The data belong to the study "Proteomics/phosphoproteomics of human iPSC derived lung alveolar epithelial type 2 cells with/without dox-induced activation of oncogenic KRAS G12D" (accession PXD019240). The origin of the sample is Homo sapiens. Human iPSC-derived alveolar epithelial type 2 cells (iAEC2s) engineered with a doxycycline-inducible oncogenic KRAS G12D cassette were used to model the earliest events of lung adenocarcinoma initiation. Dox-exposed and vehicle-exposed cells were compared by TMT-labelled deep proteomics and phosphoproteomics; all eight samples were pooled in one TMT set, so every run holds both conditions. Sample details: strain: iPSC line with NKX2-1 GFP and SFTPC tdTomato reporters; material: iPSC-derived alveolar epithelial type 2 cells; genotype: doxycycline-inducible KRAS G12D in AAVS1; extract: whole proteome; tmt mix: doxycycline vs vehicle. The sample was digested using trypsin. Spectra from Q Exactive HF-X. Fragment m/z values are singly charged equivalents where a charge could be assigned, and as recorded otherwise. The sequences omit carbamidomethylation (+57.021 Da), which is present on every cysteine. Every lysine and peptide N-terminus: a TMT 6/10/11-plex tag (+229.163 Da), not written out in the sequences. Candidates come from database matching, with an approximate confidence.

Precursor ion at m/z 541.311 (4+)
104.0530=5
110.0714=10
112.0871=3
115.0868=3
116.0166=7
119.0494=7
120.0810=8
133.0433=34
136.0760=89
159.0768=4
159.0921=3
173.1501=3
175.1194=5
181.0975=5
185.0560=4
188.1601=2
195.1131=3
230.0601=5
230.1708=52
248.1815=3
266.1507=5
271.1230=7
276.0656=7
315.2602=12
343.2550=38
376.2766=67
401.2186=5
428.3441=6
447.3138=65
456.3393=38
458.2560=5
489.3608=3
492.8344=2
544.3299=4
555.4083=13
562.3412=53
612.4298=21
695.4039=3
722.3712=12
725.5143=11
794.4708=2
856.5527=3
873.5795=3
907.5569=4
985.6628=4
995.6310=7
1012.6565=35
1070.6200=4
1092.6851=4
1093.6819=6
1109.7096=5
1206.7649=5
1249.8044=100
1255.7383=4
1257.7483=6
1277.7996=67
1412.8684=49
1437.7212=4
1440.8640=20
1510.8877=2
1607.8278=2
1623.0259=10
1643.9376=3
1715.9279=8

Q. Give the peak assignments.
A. 376.28 = y1+ +K, 447.31 = y2+ +A, 562.34 = y3+ +D, 722.37 = y4+ +C, 1437.72 = y10+, 1607.83 = y12+ +GL, 343.26 = b1+ +L, 456.34 = b2+ +I, 555.41 = b3+ +V, 612.43 = b4+ +G, 725.51 = b5+ +L, 856.55 = b6+ +M, 1012.66 = b7+ +R, 1109.71 = b8+ +P, 1206.76 = b9+ +P, 1277.80 = b10+ +A, 1440.86 = b11+ +Y, 1715.93 = b13+ +CD, 544.33 = y3-H2O+, 995.63 = b7-NH3+, 1092.69 = b8-NH3+, 315.26 = a1+, 428.34 = a2+, 1249.80 = a10+, 1412.87 = a11+, 195.11 = int PP, 266.15 = int PPA, 276.07 = int CD, 458.26 = int GLMR, 104.05 = M immonium, 112.09 = R-NH3 immonium, 133.04 = C(cam) immonium, 136.08 = Y immonium, 230.17 = intact tag

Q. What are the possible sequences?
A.
  LIVGLMRPPAYCDAK, 0.99

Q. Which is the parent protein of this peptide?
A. Annexin A6 (ANXA6, P08133), residues 85 to 99.

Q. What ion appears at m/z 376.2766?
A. m/z 376.2766 corresponds to y1+, i.e. the last residue (K), charge 1+.